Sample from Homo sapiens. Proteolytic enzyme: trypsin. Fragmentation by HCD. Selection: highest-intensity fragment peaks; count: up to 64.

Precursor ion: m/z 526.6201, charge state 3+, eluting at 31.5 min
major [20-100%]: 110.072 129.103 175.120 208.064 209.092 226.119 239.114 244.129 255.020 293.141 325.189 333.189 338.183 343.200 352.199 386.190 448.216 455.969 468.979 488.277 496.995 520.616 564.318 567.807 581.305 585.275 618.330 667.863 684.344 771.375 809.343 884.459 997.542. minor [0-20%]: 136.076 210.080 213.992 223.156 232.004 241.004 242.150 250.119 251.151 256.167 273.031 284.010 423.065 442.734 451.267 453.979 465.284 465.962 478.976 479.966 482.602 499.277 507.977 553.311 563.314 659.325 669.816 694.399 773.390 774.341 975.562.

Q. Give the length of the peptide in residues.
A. Residue count: 14.

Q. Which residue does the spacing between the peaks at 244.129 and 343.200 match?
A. The two peaks differ by 99.071; this matches valine (V), residue mass 99.068.

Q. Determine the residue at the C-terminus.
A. R = arginine.

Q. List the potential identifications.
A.
* N[+0.9840]KVTHILSVHDSAR	0.99

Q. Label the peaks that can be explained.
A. 884.459 -> y8; 771.375 -> y7; 618.330 -> y11^2; 585.275 -> y5; 293.141 -> y5^2; 448.216 -> y4; 567.807 -> y10^2; 226.119 -> b2-H2O; 333.189 -> y3; 997.542 -> y9; 667.863 -> y12^2; 239.114 -> internal TH; 488.277 -> y13^3; 110.072 -> imm. H; 244.129 -> b2; 581.305 -> b5; 343.200 -> b3; 352.199 -> internal THI; 520.616 -> parent-H2O^3; 684.344 -> y6; 338.183 -> internal VTH; 175.120 -> y1; 386.190 -> y7^2; 325.189 -> b3-H2O; 499.277 -> y9^2; 442.734 -> y8^2; 251.151 -> internal HI; 451.267 -> internal VTHI; 223.156 -> internal HI-CO; 465.284 -> internal THIL; 975.562 -> b9-H2O; 553.311 -> a5